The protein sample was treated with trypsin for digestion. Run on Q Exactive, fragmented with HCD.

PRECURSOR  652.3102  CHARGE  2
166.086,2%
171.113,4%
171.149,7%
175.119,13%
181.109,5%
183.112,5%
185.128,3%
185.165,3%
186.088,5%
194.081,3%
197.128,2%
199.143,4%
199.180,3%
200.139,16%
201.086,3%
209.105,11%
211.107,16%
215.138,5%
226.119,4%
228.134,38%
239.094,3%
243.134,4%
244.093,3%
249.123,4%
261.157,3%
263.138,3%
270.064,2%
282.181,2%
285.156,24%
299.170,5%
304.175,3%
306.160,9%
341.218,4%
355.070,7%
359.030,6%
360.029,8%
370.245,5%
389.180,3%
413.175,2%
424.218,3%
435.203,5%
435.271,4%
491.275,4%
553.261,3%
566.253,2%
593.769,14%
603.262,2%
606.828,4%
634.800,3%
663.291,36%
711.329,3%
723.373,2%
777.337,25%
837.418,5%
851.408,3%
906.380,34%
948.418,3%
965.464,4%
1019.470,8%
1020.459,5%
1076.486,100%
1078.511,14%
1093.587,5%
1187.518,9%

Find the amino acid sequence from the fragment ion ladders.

Precursor m/z 652.3102, charge 2+, neutral mass 1302.606 Da.

Start at 19.018 (water plus a proton) and follow the y series from the C-terminus:
y1 175.119: +156.101 = R
y2 306.160: +131.041 = M
y3 435.203: +129.043 = E
y5 663.291: +228.088 = a gap that fits M + P, or N + N (order open)
y6 777.337: +114.046 = N
y7 906.380: +129.043 = E
y8 1019.470: +113.090 = L/I
y9 1076.486: +57.016 = G
Remaining mass between the last y ion and MH+: 227.13 = a gap that fits A + R, or L/I + N, or Q + V (order open)

b-ion series, N-terminus onward, starting at 1.007 (a proton):
b2 228.134: +227.127 = a gap that fits A + R, or L/I + N, or Q + V (order open)
b3 285.156: +57.022 = G

These steps get as far as [227.127 Da]GLEN[228.088 Da]EMR, leaving the gaps open. I and L are not distinguished.

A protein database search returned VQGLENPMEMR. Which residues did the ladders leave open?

VQ weighs 227.127, for the gap of 227.127.
PM weighs 228.093, for the gap of 228.088.
Total: 1302.606 Da calculated, 1302.606 Da from the precursor.

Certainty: 0.99
Peak assignments: 171.113: internal GL, 175.119: y1, 186.088: internal QG, 200.139: a2, 211.107: b2-NH3, 215.138: internal LE-CO, 228.134: b2, 243.134: internal LE, 244.093: internal EN, 285.156: b3, 299.170: internal QGL, 306.160: y2, 435.203: y3, 593.769: y10-H2O(2+), 663.291: y5, 777.337: y6, 851.408: b8-H2O, 906.380: y7, 1019.470: y8, 1076.486: y9, 1187.518: y10-NH3